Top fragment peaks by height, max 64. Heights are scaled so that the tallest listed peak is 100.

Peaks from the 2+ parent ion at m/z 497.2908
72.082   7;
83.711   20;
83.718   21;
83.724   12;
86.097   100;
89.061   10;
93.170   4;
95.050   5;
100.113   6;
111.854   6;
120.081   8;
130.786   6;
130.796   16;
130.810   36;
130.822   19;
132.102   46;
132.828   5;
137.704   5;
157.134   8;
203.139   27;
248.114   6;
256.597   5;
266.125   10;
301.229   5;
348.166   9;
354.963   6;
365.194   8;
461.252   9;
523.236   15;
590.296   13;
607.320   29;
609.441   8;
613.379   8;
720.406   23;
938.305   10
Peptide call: QHVLEIAAL
Assignment confidence: 99%
Molecular formula: C45H76N12O13; Calculated mass: 992.5655 Da; Bond coverage: 6 of 8; Order taken from the database: Q1-H2, L4-E5
Peak assignments: 86.097 imm(L/I), 132.102 y1, 607.320 b5, 203.139 y2, 720.406 b6, 590.296 b5-NH3, 266.125 b2, 461.252 b4-NH3, 348.166 b3-NH3, 365.194 b3, 72.082 imm(V), 248.114 b2-H2O

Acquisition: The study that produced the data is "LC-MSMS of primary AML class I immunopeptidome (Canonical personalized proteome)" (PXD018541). Species: Homo sapiens. The sample: material: leukemic blasts; clinical group: acute myeloid leukemia; extract: MHC class I peptides. Measurement was carried out with no protease digestion. Acquisition was done on Q Exactive HF.